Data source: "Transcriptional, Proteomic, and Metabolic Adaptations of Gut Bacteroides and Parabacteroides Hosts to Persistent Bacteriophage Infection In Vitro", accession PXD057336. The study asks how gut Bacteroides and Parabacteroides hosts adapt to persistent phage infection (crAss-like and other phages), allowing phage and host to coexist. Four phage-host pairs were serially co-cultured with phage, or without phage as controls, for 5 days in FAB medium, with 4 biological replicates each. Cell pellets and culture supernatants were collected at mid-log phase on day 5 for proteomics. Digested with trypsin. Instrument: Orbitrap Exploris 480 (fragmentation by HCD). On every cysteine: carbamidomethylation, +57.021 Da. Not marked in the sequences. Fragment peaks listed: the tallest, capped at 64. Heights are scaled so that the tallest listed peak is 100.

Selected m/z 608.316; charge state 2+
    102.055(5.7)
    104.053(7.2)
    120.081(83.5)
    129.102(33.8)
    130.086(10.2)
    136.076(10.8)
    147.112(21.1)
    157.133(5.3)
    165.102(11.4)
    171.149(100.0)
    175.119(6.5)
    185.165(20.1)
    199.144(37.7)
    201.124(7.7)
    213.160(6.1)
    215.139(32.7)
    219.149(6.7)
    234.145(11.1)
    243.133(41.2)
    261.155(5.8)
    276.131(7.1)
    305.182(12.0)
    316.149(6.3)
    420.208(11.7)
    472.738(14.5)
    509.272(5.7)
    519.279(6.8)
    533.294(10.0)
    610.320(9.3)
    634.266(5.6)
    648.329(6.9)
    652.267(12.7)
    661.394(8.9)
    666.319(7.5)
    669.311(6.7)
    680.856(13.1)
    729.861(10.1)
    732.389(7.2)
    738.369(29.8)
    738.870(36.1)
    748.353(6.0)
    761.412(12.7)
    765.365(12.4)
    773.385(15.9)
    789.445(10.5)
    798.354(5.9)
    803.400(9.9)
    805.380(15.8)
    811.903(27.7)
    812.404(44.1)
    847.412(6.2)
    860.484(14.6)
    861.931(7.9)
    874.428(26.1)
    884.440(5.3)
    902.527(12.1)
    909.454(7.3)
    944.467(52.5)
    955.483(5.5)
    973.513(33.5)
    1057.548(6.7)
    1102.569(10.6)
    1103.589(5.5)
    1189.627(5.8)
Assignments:
120.08: imm(F)
243.13: b2
129.10: y1-H2O
973.51: y8
215.14: a2
874.43: y7
147.11: y1
773.39: y6
136.08: imm(Y)
130.09: y1-NH3
610.32: y5
261.16: y2
509.27: y4
102.06: imm(E)
955.48: b8
Ranking:
1) LEVTYTTFNK (99%)
PTMs: none
Molecular formula: C56H86N12O18
Explained intensity: 32%
Bond coverage: 7 of 9
Measured neutral mass: 1214.617 Da
Order taken from the database: L1-E2, T7-F8
Probably co-isolated: FQQTM(+15.99)ILPDNVDKEK (3+, m/z 607.97): y4 519.28, y6 732.39, b6 765.37, y7 847.41, y8 944.47, y9 1057.55